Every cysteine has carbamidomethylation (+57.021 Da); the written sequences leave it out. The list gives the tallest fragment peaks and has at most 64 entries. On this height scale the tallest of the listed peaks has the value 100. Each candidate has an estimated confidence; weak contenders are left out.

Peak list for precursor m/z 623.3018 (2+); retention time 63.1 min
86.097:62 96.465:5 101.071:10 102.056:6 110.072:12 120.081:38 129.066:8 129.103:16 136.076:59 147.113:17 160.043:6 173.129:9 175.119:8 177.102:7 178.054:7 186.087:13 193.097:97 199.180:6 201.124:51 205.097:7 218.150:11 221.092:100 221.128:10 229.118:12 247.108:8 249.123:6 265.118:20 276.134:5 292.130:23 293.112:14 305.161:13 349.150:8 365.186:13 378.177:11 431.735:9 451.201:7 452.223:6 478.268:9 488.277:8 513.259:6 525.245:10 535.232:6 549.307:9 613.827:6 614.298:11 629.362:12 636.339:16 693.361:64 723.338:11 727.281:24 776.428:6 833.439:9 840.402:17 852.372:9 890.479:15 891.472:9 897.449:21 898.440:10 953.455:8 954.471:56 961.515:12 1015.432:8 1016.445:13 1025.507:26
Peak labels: 147.11 (y(1)); 218.15 (y(2)); 365.19 (y(3)); 478.27 (y(4)); 549.31 (y(5)); 636.34 (y(6)); 693.36 (y(7)); 897.45 (y(9)); 954.47 (y(10)); 1025.51 (y(11)); 513.26 (y(11)++); 221.09 (b(2)); 292.13 (b(3)); 349.15 (b(4)); 129.10 (y(1)-H2O); 201.12 (y(2)-NH3); 629.36 (y(7)-CH4SO); 776.43 (y(8)-CH4SO); 890.48 (y(10)-CH4SO); 961.52 (y(11)-CH4SO); 535.23 (b(6)-H2O); 193.10 (a(2)); 614.30 (precursor-H2O++); 101.07 (AG-CO internal); 129.07 (AG internal); 177.10 (GF-CO internal); 186.09 (AGG internal); 205.10 (GF internal); 86.10 (imm L/I); 120.08 (imm F); 136.08 (imm Y)
Best candidate: GYAGGFGSALM(ox)AK (prob. 0.99)
PTMs: oxidation on M11
Precursor error: +2.5 ppm
Matched intensity: 72%
Taxon: Pristionchus pacificus

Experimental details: Organisms in this study: Caenorhabditis briggsae and Pristionchus pacificus. Conditions of this sample: material: whole animals (gravid adults); genotype: wild type; treatment: IgG control (rabbit IgG); time: adult; extract: immunoprecipitation. Protease used: trypsin. Mass spectrometer: Q Exactive Plus. Fragmentation method: HCD.